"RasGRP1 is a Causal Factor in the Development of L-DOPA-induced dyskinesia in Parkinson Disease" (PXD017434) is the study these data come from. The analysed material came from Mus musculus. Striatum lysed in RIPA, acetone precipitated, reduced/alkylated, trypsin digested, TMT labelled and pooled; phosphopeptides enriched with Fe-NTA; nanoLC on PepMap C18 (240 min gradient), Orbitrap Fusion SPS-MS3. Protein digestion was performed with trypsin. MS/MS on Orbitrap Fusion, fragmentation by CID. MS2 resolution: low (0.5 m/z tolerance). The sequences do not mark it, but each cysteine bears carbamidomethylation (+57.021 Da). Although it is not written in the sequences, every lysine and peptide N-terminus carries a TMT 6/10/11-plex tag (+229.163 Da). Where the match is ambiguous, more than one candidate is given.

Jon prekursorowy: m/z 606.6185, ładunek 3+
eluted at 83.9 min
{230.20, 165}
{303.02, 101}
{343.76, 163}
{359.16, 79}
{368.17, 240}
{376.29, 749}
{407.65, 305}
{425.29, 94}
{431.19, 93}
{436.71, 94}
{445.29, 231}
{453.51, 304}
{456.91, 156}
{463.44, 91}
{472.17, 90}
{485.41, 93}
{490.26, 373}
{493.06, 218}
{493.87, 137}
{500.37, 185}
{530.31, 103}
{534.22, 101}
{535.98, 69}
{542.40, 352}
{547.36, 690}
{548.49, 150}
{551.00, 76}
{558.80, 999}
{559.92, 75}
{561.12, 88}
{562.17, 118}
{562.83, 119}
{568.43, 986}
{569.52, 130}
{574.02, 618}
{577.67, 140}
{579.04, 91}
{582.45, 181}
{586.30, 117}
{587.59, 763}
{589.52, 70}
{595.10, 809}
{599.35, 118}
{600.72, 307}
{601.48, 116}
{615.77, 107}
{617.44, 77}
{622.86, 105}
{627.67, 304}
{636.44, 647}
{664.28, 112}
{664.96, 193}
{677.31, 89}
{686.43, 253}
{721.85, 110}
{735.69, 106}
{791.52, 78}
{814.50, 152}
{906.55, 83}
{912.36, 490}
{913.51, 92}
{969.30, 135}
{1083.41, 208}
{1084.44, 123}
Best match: SNS(ph)WQGNMGGNK
Assignment confidence: 0.70
Next best: S(ph)NSWQGNMGGNK (0.25)
Too few site-determining ions to place the modification firmly.
Source protein: Disintegrin and metalloproteinase domain-containing protein 22 (Adam22, Q9R1V6) | Species: Mus musculus
Fragment assignments under the best match: y1 376.29, y2 490.26, y3 547.36, y5++ 368.17, y6++ 425.29, y7 906.55, y7++ 453.51, b2 431.19, b5 912.36, b6 969.30, b6++ 485.41, b7 1083.41, b7++ 542.40, b9++ 636.44, b10++ 664.96, b11++ 721.85, y3-NH3 530.31, y4-H2O 586.30, b4-H3PO4 686.43, b6-H3PO4++ 436.71, b8-H3PO4++ 558.80, b9-H3PO4++ 587.59, b10-H3PO4++ 615.77, p-H3PO4+++ 574.02, p-H2O+++ 600.72, y3 13C 548.49, b5 13C 913.51, b7 13C 1084.44